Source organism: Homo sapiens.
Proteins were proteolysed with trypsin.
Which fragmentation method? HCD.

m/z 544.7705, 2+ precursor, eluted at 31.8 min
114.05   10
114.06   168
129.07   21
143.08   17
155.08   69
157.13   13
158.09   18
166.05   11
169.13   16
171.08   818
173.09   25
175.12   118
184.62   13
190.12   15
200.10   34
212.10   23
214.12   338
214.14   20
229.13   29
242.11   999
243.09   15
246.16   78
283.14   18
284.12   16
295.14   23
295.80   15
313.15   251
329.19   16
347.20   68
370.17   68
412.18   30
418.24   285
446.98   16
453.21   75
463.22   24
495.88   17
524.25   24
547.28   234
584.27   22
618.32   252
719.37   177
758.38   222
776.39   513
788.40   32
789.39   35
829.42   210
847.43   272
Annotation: 175.12 [y1 +R], 246.16 [y2 +A], 347.20 [y3 +T], 418.24 [y4 +A], 547.28 [y5 +E], 618.32 [y6 +A], 719.37 [y7 +T], 776.39 [y8 +G], 847.43 [y9 +A], 114.06 [b1 +(ac)-A], 171.08 [b2 +G], 242.11 [b3 +A], 313.15 [b4 +A], 370.17 [b5 +G], 158.09 [y1-17], 229.13 [y2-17], 329.19 [y3-18], 758.38 [y8-18], 829.42 [y9-18], 295.14 [b4-18], 453.21 [b6-18], 524.25 [b7-18], 143.08 [a2], 214.12 [a3], 129.07 [internal GA], 155.08 [internal TA-18], 173.09 [internal TA], 200.10 [internal GAA]
Proposed peptide: (ac)-AGAAGTAEATAR (prob. 0.99)
Mods: acetylation on the N-terminus | Chemical formula: C43H73N15O18 | Precursor error: +0.6 ppm | Backbone bonds with an ion: 11 of 11 | Protein match: Basal cell adhesion molecule (BCAM, P50895) | Residues: 129-140 | Protein's organism: Homo sapiens